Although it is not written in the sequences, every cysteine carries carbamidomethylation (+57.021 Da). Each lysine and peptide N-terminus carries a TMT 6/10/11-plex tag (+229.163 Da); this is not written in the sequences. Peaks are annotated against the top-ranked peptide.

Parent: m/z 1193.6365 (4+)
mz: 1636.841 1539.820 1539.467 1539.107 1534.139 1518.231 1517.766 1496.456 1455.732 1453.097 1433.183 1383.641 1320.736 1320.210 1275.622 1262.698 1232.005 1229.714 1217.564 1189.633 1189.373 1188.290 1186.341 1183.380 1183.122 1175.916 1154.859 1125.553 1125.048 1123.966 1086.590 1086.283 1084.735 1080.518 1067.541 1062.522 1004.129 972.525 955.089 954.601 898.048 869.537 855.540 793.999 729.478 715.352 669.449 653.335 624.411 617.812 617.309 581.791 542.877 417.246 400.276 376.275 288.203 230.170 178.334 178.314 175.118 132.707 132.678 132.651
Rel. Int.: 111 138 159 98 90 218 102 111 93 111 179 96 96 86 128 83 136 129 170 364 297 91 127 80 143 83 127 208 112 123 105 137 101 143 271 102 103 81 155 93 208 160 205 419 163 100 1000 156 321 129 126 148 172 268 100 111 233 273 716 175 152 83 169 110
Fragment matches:
mz,ion
175.118,y1
288.203,y2
417.246,y3
1080.518,y8
1217.564,y9
1067.541,y14^2
1125.048,y15^2
1275.622,y17^2
1062.522,y23^3
400.276,b2
1084.735,b6
542.877,b6^2
624.411,b7^2
729.478,b9^2
793.999,b10^2
1004.129,b14^2
1189.373,prec-17^4
230.170,tag ion
1125.553,y15^2 13C
1189.633,prec-17^4 13C
Top candidate: GILTLKYPIEHGIITNWDDMEKIWHHTFYN(deam)ELR
Estimated probability: 0.85
Other candidates: nothing close
Modifications: deamidation on N30; Theoretical neutral mass: 4770.5241 Da; Cleavages seen: 14 of 32

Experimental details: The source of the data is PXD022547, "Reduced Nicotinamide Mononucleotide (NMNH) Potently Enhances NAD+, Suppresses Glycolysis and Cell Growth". Sample source (organism): Homo sapiens. The sample: material: cultured cells. The protein sample was treated with trypsin for digestion. Instrument: Orbitrap Fusion Lumos (fragmentation by HCD).